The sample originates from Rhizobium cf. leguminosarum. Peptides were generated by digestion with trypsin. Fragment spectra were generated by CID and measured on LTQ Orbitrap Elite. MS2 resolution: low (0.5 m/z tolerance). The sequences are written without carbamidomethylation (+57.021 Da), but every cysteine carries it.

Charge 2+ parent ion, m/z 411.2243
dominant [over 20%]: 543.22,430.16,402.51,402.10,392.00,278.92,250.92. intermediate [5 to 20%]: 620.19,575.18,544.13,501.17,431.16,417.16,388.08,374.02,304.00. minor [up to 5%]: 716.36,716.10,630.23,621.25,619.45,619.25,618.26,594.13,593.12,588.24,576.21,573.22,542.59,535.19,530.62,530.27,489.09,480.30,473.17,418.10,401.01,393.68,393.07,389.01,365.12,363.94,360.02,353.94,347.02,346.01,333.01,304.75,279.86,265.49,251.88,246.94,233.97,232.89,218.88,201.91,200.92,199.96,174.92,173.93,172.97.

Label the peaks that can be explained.
y4 430.16, y5 543.22, b2 278.92, b3 392.00, b3-H2O 374.02, a2 250.92, a3 363.94, precursor-H2O++ 402.10, b3 isotope 393.07, y4 isotope 431.16, y5 isotope 544.13

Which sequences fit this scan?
{"DYIPVSK": "highly likely"}

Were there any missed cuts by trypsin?
Zero.

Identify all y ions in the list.
y4 and y5.

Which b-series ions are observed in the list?
b2 and b3.